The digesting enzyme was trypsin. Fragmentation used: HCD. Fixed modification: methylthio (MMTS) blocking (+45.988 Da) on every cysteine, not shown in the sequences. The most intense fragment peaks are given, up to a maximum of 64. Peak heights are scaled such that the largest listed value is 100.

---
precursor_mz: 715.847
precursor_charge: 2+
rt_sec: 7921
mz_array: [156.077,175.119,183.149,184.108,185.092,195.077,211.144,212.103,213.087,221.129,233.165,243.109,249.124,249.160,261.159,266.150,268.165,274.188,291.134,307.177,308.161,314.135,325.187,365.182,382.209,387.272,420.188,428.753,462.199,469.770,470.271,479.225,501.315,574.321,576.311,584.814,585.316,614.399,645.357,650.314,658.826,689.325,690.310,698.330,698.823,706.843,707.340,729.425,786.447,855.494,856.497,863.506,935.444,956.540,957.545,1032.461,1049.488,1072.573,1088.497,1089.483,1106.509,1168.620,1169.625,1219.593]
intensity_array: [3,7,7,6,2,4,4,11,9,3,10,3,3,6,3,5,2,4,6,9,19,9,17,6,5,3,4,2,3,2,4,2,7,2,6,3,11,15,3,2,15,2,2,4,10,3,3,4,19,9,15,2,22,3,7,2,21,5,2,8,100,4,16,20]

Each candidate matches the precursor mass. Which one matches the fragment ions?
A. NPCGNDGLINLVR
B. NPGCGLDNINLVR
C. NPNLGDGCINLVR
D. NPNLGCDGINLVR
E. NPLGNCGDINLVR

Select E (NPLGNCGDINLVR). Matched b and y ions: 8 for A, 9 for B, 10 for C, 10 for D and 15 for E.

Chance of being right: 0.99
Annotation: 1106.509 [y10+], 935.444 [y8+], 1049.488 [y9+], 1219.593 [y11+], 308.161 [b3-NH3+], 786.447 [y7+], 325.187 [b3+], 658.826 [y12++], 614.399 [y5+], 212.103 [b2+], 307.177 [b3-H2O+], 1089.483 [y10-NH3+], 175.119 [y1+], 501.315 [y4+], 183.149 [internal PL-CO], 365.182 [b4-NH3+], 184.108 [a2+], 382.209 [b4+], 274.188 [y2+], 195.077 [b2-NH3+], 729.425 [y6+], 211.144 [internal PL], 707.340 [prec-NH3++], 706.843 [prec-H2O++], 387.272 [y3+], 1032.461 [y9-NH3+], 650.314 [y12-NH3++], 479.225 [b5-NH3+], 268.165 [internal PLG], 1088.497 [y10-H2O+]